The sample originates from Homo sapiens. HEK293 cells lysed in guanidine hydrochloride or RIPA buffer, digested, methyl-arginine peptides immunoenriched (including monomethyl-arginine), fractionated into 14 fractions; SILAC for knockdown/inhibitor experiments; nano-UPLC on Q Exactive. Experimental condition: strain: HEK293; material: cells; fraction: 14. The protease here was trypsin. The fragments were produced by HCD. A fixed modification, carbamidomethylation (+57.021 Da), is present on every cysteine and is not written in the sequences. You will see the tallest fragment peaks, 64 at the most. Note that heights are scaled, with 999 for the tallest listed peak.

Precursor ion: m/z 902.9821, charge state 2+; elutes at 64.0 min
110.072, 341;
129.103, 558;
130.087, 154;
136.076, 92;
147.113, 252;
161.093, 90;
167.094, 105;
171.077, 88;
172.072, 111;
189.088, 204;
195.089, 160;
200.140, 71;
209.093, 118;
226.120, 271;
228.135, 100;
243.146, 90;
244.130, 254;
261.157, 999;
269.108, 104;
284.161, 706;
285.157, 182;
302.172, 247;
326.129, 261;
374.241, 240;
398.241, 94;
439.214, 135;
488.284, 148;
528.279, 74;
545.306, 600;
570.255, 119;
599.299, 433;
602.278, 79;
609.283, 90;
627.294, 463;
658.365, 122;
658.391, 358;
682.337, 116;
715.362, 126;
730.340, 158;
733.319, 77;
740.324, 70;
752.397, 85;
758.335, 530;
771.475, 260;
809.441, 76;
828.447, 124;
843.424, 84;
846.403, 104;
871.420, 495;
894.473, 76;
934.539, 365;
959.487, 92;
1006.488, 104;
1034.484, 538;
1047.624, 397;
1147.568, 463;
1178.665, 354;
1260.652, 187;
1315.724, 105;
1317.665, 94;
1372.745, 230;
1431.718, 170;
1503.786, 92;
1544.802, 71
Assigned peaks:
110.07 → imm H
129.10 → y1-H2O
130.09 → y1-NH3
136.08 → imm Y
147.11 → y1
161.09 → a2
167.09 → internal GH-CO
171.08 → b2-H2O
172.07 → internal GN
189.09 → b2
195.09 → internal GH
200.14 → internal NI-CO
228.14 → internal NI
243.15 → y2-H2O
244.13 → y2-NH3
261.16 → y2
269.11 → internal HM
284.16 → b3-H2O
285.16 → internal LGN
302.17 → b3
326.13 → internal MGH
374.24 → y3
398.24 → internal LLGN
439.21 → internal LMGH
488.28 → y4
528.28 → y5-NH3
545.31 → y5
599.30 → a6
609.28 → b6-H2O
627.29 → b6
658.37 → y11 2+
658.39 → y6
730.34 → a7
740.32 → b7-H2O
752.40 → y13 2+
758.34 → b7
771.48 → y7
843.42 → a8
871.42 → b8
894.47 → p-NH3 2+
934.54 → y8
1006.49 → a9
1034.48 → b9
1047.62 → y9
1147.57 → b10
1178.67 → y10
1260.65 → b11
1315.72 → y11
1317.67 → b12
1372.75 → y12
1431.72 → b13
1503.79 → y13
1544.80 → b14
ID: STLMGHMLYLLGNINK
Estimated probability: 0.99
Formula: C80H133N21O22S2 | Intensity explained: 91% | Bonds covered: 14 of 15